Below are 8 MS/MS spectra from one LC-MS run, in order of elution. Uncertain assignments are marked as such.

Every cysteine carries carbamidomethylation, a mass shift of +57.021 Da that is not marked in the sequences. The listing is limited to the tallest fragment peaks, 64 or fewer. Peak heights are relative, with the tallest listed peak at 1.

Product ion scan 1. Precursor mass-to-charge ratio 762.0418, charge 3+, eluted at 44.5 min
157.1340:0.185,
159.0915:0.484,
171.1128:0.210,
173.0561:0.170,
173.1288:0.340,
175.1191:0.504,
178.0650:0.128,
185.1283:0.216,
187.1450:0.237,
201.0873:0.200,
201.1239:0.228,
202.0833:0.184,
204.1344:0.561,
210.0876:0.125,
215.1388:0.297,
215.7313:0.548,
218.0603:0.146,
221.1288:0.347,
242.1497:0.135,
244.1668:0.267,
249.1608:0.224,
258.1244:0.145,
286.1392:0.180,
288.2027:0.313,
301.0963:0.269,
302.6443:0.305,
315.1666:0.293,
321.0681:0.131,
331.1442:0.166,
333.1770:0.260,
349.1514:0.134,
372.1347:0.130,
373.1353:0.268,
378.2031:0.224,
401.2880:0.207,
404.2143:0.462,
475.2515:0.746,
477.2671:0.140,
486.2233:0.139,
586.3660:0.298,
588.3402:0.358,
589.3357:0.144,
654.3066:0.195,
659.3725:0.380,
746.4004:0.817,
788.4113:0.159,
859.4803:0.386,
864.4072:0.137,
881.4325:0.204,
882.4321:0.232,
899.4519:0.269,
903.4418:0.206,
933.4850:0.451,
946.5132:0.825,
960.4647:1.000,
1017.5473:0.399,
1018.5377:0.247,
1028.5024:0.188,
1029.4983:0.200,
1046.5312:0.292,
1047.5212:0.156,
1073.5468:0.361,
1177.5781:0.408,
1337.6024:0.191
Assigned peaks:
m/z 204.13: y2
m/z 333.18: y3
m/z 404.21: y4
m/z 475.25: y5
m/z 588.34: y6
m/z 659.37: y7
m/z 788.41: y8
m/z 903.44: y9
m/z 960.46: y10
m/z 1073.55: y11
m/z 171.11: b2
m/z 899.45: b9
m/z 315.17: y3-H2O
m/z 654.31: b7-H2O
m/z 881.43: b9-H2O
m/z 1028.50: b10-H2O
m/z 1029.50: b10-NH3
m/z 244.17: a3
m/z 286.14: int(GLD)
m/z 373.14: int(GDEA)
m/z 882.43: b9-H2O isotope
Call: LGTGLDDLNFYIGDEAIAAEGK as its M+2 isotope, probability 80%; or LGTGLDDLN(deam)FYIGDEAIAAEGK as its M+1 isotope, probability 10%
A deamidated peptide is hard to tell from a heavier isotope of the unmodified one.

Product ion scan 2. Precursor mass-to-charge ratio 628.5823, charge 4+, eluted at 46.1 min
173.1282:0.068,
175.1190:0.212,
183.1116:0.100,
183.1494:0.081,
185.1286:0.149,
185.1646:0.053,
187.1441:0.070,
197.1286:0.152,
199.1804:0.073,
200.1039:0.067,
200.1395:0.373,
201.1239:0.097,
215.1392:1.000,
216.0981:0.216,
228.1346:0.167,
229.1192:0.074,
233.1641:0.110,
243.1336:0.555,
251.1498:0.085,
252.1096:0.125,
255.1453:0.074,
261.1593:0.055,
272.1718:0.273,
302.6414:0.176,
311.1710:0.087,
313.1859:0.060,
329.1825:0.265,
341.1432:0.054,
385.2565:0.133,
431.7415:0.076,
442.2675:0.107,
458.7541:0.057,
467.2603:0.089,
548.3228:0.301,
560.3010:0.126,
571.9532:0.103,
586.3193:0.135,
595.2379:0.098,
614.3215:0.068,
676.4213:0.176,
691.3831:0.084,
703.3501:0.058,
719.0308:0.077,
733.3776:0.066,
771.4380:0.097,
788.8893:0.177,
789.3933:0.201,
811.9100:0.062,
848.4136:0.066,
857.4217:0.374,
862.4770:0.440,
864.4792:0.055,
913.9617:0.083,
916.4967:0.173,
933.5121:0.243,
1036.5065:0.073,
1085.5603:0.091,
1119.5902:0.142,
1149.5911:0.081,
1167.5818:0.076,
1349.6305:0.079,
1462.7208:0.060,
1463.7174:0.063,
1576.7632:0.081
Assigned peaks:
m/z 175.12: y1
m/z 272.17: y2
m/z 385.26: y3
m/z 548.32: y4
m/z 676.42: y5
m/z 862.48: y7
m/z 431.74: y7++
m/z 933.51: y8
m/z 467.26: y8++
m/z 1119.59: y9
m/z 560.30: y9++
m/z 1349.63: y11
m/z 1462.72: y12
m/z 1576.76: y13
m/z 788.89: y13++
m/z 857.42: y14++
m/z 571.95: y14+++
m/z 913.96: y15++
m/z 719.03: y18+++
m/z 243.13: b2
m/z 789.39: b13++
m/z 255.15: y2-NH3
m/z 916.50: y8-NH3
m/z 458.75: y8-NH3++
m/z 848.41: y14-H2O++
m/z 215.14: a2
m/z 200.14: int(NL-CO)
m/z 201.12: int(LD-CO)
m/z 216.10: int(TN)
m/z 228.13: int(NL)
m/z 229.12: int(LD)
m/z 251.15: int(IH)
m/z 252.11: int(HN)
m/z 311.17: int(ITN-H2O)
m/z 329.18: int(ITN)
m/z 442.27: int(ITNL)
m/z 1463.72: y12 isotope
Call: LEITNLIHNLDDWAGEKYIPR as its M+1 isotope, probability 98%

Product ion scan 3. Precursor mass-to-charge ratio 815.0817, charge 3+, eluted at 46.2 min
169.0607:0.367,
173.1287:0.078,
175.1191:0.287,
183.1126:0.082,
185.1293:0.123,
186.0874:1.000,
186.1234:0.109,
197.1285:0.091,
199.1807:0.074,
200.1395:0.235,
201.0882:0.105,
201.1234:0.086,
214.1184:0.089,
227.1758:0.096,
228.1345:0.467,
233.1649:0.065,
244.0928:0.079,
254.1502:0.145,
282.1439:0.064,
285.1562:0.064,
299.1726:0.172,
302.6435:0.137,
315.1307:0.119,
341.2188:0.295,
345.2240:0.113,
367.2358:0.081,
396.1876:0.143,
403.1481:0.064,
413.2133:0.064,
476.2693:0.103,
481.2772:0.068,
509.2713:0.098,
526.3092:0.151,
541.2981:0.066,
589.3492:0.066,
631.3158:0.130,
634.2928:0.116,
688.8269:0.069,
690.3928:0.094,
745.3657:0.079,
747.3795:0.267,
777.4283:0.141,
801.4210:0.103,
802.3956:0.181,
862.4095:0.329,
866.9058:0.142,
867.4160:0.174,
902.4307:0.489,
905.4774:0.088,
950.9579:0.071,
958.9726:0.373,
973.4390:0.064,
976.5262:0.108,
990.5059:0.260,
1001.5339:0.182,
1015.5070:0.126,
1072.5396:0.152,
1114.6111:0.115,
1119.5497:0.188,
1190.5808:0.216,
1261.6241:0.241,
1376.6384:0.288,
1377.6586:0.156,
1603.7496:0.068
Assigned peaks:
m/z 175.12: y1
m/z 345.22: y3
m/z 634.29: y5
m/z 747.38: y6
m/z 862.41: y7
m/z 990.51: y8
m/z 1119.55: y9
m/z 1190.58: y10
m/z 1261.62: y11
m/z 631.32: y11++
m/z 1376.64: y12
m/z 688.83: y12++
m/z 745.37: y13++
m/z 1603.75: y14
m/z 802.40: y14++
m/z 866.91: y15++
m/z 902.43: y16++
m/z 958.97: y17++
m/z 1015.51: y18++
m/z 1072.54: y19++
m/z 186.09: b2
m/z 299.17: b3
m/z 413.21: b4
m/z 169.06: b2-NH3
m/z 282.14: b3-NH3
m/z 396.19: b4-NH3
m/z 509.27: b5-NH3
m/z 185.13: int(LA)
m/z 199.18: int(LL-CO)
m/z 200.14: int(IN-CO)
m/z 201.09: int(AE)
m/z 227.18: int(LL)
m/z 228.13: int(IN)
m/z 244.09: int(EN)
m/z 315.13: int(AEN)
m/z 341.22: int(INL)
Call: GQINLLAENLDAAEKDLCEAVR as its M+1 isotope, probability 99%

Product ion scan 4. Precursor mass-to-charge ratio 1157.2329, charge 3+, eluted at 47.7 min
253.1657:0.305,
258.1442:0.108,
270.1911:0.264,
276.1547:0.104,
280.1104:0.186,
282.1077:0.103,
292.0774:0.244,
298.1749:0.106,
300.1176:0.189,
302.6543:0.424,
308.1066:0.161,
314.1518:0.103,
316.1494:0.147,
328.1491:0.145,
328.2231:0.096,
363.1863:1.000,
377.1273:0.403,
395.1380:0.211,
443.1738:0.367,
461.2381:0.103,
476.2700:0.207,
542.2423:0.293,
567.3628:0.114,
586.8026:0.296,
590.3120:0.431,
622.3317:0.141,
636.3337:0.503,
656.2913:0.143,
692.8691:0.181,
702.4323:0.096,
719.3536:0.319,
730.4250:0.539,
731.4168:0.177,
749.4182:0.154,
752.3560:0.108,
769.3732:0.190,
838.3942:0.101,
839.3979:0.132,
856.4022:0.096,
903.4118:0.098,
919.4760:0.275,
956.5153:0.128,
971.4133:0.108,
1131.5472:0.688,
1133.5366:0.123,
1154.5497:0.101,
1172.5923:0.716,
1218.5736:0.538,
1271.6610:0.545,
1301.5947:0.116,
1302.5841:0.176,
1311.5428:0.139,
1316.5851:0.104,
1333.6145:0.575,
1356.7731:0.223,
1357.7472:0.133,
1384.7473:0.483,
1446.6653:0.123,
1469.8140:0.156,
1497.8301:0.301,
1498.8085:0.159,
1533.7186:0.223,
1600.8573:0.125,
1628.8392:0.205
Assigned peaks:
m/z 276.15: y2
m/z 363.19: y3
m/z 476.27: y4
m/z 590.31: y5
m/z 719.35: y6
m/z 919.48: y8
m/z 1131.55: y10
m/z 1218.57: y11
m/z 1333.61: y12
m/z 1533.72: y14
m/z 270.19: b2
m/z 567.36: b5
m/z 730.43: b6
m/z 956.52: b8
m/z 1172.59: b10
m/z 586.80: b10++
m/z 1271.66: b11
m/z 636.33: b11++
m/z 1384.75: b12
m/z 692.87: b12++
m/z 1497.83: b13
m/z 749.42: b13++
m/z 258.14: y2-H2O
m/z 1316.59: y12-NH3
m/z 253.17: b2-NH3
m/z 702.43: a6
m/z 280.11: int(CF-CO)
m/z 282.11: int(DSP-H2O)
m/z 292.08: int(MC)
m/z 298.17: int(PLS)
m/z 300.12: int(DSP)
m/z 308.11: int(CF)
m/z 316.15: int(TDV)
m/z 328.15: int(PET)
m/z 377.13: int(CFS-H2O)
m/z 395.14: int(CFS)
m/z 443.17: int(PETD)
m/z 461.24: int(PLSY)
m/z 542.24: int(PETDV)
m/z 656.29: int(PDSLEN)
Call: LRPLSYPETDVILMCFSIDSPDSLENISEK as its M+1 isotope, probability 99%

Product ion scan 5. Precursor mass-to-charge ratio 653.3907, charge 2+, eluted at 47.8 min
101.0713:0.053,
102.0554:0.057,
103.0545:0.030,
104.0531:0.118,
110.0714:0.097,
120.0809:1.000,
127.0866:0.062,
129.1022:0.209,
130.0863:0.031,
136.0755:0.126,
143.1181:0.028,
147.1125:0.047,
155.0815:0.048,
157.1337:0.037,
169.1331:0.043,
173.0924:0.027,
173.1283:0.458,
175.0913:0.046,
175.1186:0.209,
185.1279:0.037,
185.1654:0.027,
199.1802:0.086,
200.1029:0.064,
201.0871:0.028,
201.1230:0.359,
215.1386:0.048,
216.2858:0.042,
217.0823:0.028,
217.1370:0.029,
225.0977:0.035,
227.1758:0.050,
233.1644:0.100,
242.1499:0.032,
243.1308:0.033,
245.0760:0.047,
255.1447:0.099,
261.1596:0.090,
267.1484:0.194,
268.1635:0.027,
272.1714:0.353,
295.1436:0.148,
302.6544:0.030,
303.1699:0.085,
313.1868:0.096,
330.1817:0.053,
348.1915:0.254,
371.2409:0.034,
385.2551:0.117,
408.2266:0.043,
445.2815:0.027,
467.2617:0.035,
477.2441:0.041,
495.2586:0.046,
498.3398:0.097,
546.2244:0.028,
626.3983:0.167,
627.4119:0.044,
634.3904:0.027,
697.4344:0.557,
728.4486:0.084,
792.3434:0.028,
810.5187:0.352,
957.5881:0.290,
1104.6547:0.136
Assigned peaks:
m/z 175.12: y1
m/z 272.17: y2
m/z 385.26: y3
m/z 498.34: y4
m/z 626.40: y5
m/z 697.43: y6
m/z 810.52: y7
m/z 957.59: y8
m/z 1104.65: y9
m/z 201.12: b2
m/z 348.19: b3
m/z 495.26: b4
m/z 255.14: y2-NH3
m/z 330.18: b3-H2O
m/z 477.24: b4-H2O
m/z 173.13: a2
m/z 467.26: a4
m/z 157.13: int(IA-CO)
m/z 185.13: int(IA)
m/z 199.18: int(II-CO)
m/z 200.10: int(AQ)
m/z 227.18: int(II)
m/z 233.16: int(LF-CO)
m/z 242.15: int(QI)
m/z 261.16: int(LF)
m/z 267.15: int(FF-CO)
m/z 295.14: int(FF)
m/z 313.19: int(IAQ)
m/z 408.23: int(LFF)
m/z 101.07: imm(Q)
m/z 120.08: imm(F)
Call: SLFFIAQIIPR as its M+1 isotope, probability 99%

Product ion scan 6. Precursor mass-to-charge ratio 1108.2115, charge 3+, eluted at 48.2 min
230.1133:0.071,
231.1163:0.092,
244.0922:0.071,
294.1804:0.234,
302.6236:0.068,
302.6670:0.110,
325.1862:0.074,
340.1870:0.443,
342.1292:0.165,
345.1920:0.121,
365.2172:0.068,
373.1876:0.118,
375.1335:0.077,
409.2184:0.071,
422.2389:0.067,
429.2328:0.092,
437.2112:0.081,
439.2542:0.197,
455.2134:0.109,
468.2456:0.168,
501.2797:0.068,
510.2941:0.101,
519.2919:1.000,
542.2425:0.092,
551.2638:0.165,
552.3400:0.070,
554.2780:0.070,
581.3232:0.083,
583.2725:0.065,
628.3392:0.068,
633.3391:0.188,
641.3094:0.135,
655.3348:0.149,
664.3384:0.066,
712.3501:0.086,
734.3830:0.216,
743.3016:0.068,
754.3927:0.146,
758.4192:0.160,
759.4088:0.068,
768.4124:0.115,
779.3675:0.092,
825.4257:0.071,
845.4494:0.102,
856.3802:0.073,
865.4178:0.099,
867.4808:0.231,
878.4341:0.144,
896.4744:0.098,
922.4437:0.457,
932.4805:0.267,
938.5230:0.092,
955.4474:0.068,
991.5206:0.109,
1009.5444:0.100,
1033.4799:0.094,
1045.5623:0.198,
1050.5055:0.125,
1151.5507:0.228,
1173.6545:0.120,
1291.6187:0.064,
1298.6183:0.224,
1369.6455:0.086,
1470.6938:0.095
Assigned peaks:
m/z 294.18: y2
m/z 365.22: y3
m/z 422.24: y4
m/z 519.29: y5
m/z 633.34: y6
m/z 734.38: y7
m/z 865.42: y8
m/z 922.44: y9
m/z 1050.51: y10
m/z 1151.55: y11
m/z 1298.62: y12
m/z 1369.65: y13
m/z 1470.69: y14
m/z 429.23: b4
m/z 655.33: b6
m/z 768.41: b7
m/z 867.48: b8
m/z 938.52: b9
m/z 1009.54: b10
m/z 1033.48: y10-NH3
m/z 230.11: int(QT)
m/z 244.09: int(QD)
m/z 340.19: int(PEL)
m/z 342.13: int(DPE)
m/z 373.19: int(VAAM)
m/z 375.13: int(MQD)
m/z 439.25: int(PELV)
m/z 455.21: int(DPEL)
m/z 468.25: int(PELQ)
m/z 510.29: int(PELVA)
Call: ILSDPELVAAMQDPELQTAFTQGMTNPGAFK as its M+2 isotope, probability 95%

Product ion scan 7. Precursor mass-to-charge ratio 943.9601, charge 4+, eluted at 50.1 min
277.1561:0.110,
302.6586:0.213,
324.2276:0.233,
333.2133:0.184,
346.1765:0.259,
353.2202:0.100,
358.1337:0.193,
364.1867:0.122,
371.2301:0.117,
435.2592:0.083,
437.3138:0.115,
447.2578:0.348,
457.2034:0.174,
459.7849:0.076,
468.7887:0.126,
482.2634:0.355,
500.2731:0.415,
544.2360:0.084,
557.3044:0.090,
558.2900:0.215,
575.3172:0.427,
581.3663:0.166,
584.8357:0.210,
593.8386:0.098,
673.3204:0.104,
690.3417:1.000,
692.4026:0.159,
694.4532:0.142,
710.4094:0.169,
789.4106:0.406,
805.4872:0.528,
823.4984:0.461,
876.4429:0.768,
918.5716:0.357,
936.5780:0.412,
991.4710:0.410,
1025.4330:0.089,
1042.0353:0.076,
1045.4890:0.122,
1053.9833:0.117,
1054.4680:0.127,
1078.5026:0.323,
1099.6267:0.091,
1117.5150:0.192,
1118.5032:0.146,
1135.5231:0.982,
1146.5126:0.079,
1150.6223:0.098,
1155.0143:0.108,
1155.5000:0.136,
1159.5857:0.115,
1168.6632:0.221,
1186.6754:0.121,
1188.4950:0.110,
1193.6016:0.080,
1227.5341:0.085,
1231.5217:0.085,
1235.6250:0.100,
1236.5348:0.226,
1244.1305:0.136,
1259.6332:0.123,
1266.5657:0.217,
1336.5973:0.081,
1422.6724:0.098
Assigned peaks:
m/z 333.21: y3
m/z 447.26: y4
m/z 575.32: y5
m/z 690.34: y6
m/z 789.41: y7
m/z 876.44: y8
m/z 991.47: y9
m/z 1078.50: y10
m/z 1135.52: y11
m/z 1266.57: y12
m/z 1053.98: y19++
m/z 1155.01: y21++
m/z 1236.53: y22++
m/z 1336.60: y24++
m/z 371.23: b3
m/z 500.27: b4
m/z 710.41: b6
m/z 823.50: b7
m/z 936.58: b8
m/z 468.79: b8++
m/z 1186.68: b10
m/z 593.84: b10++
m/z 1042.04: b17++
m/z 557.30: y5-H2O
m/z 558.29: y5-NH3
m/z 673.32: y6-NH3
m/z 1117.52: y11-H2O
m/z 1118.50: y11-NH3
m/z 1227.53: y22-H2O++
m/z 353.22: b3-H2O
m/z 482.26: b4-H2O
m/z 692.40: b6-H2O
m/z 805.49: b7-H2O
m/z 918.57: b8-H2O
m/z 459.78: b8-H2O++
m/z 1168.66: b10-H2O
m/z 584.84: b10-H2O++
m/z 1193.60: b20-H2O++
m/z 1244.13: b21-H2O++
m/z 277.16: int(LY)
m/z 324.23: int(PLL)
m/z 346.18: int(LYS-H2O)
m/z 358.13: int(DQN)
m/z 364.19: int(LYS)
m/z 437.31: int(PLLL)
m/z 457.20: int(VDQN)
Call: ELKEPLLLYSLYSDFRDFSSTMGSDSVDQNVSK as its M+2 isotope, probability 99%

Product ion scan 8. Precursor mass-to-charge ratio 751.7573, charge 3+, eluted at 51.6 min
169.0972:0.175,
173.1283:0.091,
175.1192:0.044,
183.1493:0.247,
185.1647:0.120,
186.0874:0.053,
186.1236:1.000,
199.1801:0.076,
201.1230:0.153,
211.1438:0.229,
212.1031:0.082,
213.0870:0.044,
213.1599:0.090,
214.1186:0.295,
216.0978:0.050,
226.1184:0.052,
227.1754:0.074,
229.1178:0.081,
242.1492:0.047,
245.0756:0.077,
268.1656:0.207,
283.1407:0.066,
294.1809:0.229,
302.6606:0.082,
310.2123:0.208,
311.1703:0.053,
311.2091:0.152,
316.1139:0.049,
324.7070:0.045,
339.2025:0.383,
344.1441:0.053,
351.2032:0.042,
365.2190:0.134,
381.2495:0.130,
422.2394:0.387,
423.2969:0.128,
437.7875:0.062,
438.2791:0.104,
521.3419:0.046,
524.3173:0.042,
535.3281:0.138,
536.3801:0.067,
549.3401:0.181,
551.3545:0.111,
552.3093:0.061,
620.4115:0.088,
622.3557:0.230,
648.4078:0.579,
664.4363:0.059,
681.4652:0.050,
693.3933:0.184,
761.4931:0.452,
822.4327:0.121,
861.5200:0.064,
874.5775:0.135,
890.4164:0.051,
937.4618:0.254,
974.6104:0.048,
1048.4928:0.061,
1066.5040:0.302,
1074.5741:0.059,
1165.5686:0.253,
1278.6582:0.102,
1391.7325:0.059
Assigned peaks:
m/z 294.18: y2
m/z 365.22: y3
m/z 422.24: y4
m/z 535.33: y5
m/z 268.17: y5++
m/z 622.36: y6
m/z 693.39: y7
m/z 822.43: y8
m/z 937.46: y9
m/z 1066.50: y10
m/z 1165.57: y11
m/z 1278.66: y12
m/z 1391.73: y13
m/z 214.12: b2
m/z 311.17: b3
m/z 552.31: b6
m/z 861.52: b9
m/z 974.61: b10
m/z 1048.49: y10-H2O
m/z 186.12: a2
m/z 524.32: a6
m/z 169.10: int(AP)
m/z 173.13: int(SI-CO)
m/z 183.15: int(PI-CO)
m/z 185.16: int(LV-CO)
m/z 199.18: int(II-CO)
m/z 201.12: int(SI)
m/z 211.14: int(PI)
m/z 213.16: int(LV)
m/z 226.12: int(GAP)
m/z 227.18: int(II)
m/z 229.12: int(VE)
m/z 242.15: int(IGA)
m/z 245.08: int(ED)
m/z 310.21: int(VPI)
m/z 316.11: int(DEA)
m/z 339.20: int(PIGA)
m/z 344.14: int(VED)
m/z 381.25: int(APLV)
m/z 423.30: int(PLVI)
m/z 536.38: int(PLVII)
m/z 549.34: int(PIGAPL)
Call: NVPIGAPLVIIVEDEASIGAFK as its M+1 isotope, probability 99%

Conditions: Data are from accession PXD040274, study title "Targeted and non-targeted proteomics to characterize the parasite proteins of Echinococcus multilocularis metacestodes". The sample material stems from Echinococcus multilocularis. Experimental condition: material: metacestode vesicle tissue; method: nanoLC C18, Q Exactive, data-dependent label-free. Peptides were generated by digestion with trypsin. Fragmentation was carried out by HCD.